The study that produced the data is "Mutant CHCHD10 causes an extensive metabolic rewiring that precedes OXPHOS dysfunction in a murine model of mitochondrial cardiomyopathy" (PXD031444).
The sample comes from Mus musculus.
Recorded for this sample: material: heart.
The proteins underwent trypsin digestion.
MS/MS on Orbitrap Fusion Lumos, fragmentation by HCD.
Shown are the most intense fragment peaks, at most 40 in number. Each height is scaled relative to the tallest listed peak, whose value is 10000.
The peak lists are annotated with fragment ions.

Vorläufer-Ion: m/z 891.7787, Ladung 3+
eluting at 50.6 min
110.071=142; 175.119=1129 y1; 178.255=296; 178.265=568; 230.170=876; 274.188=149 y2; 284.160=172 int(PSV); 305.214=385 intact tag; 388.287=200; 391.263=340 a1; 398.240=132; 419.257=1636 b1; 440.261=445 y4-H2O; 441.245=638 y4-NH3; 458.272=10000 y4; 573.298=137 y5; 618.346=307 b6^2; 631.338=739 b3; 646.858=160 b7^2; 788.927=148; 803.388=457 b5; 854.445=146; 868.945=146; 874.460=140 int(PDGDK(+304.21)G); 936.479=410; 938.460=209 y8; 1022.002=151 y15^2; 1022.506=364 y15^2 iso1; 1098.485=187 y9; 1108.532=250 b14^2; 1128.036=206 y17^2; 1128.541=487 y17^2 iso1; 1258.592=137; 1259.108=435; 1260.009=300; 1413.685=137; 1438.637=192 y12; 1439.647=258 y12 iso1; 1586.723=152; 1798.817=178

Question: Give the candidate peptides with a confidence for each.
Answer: (+304.21)-NPDGDK(+304.21)GPWC(+57.02)YTTDPSVR, probability 99%